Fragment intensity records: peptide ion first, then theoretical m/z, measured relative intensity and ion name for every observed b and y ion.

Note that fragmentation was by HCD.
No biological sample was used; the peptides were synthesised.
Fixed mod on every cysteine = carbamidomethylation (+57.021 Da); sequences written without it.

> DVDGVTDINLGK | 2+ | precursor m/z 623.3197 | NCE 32
"147.1128","5" y1
"204.1343","23" y2
"215.1026","72" b2
"317.2183","19" y3
"330.1296","18" b3
"387.1510","48" b4
"431.2613","34" y4
"486.2195","5" b5
"544.3453","26" y5
"587.2672","1" b6
"659.3723","21" y6
"760.4199","100" y7
"859.4883","11" y8
"916.5098","30" y9
"1031.5367","57" y10

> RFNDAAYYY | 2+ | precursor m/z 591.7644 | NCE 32
"182.0812","32" y1
"302.6455","2" b5(2+)
"345.1445","26" y2
"533.2466","20" b4
"604.2838","12" b5
"675.3209","69" b6
"838.3842","100" b7
"1001.4476","21" b8

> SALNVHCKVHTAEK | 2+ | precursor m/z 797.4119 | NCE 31
"147.1128","8" y1
"159.0764","15" b2
"272.1605","27" b3
"276.1554","13" y2
"347.1925","40" y3
"386.2034","42" b4
"448.2402","46" y4
"485.2718","26" b5
"555.2797","30" y9(2+)
"573.7955","12" b10(2+)
"585.2991","42" y5
"604.8138","17" y10(2+)
"622.3307","29" b6
"624.3193","11" b11(2+)
"659.8379","30" b12(2+)
"661.8353","45" y11(2+)
"684.3675","20" y6
"718.3774","40" y12(2+)
"724.3592","67" b13(2+)
"782.3614","13" b7
"812.4625","21" y7
"910.4564","19" b8
"972.4931","59" y8
"1009.5248","16" b9
"1109.5520","100" y9
"1146.5836","22" b10
"1208.6205","20" y10
"1247.6313","11" b11
"1318.6685","8" b12
"1322.6633","22" y11

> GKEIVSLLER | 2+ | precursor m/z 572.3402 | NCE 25
"175.1190","7" y1
"186.1237","69" b2
"304.1616","6" y2
"315.1663","32" b3
"417.2456","8" y3
"428.2504","39" b4
"527.3188","27" b5
"530.3297","11" y4
"543.8295","8" y9(2+)
"614.3508","6" b6
"617.3617","65" y5
"716.4301","81" y6
"727.4349","4" b7
"829.5142","62" y7
"840.5189","3" b8
"958.5568","100" y8
"969.5615","4" b9

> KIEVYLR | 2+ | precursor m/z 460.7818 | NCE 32
"175.1190","12" y1
"242.1863","4" b2
"288.2030","2" y2
"371.2289","1" b3
"451.2664","10" y3
"550.3348","24" y4
"679.3774","100" y5
"792.4614","61" y6

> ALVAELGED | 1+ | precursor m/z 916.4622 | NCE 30
"134.0448","3" y1
"185.1284","43" b2
"263.0874","13" y2
"284.1969","74" b3
"320.1089","20" y3
"355.2340","56" b4
"433.1929","27" y4
"484.2766","100" b5
"562.2355","10" y5
"597.3607","13" b6
"633.2726","7" y6
"654.3821","11" b7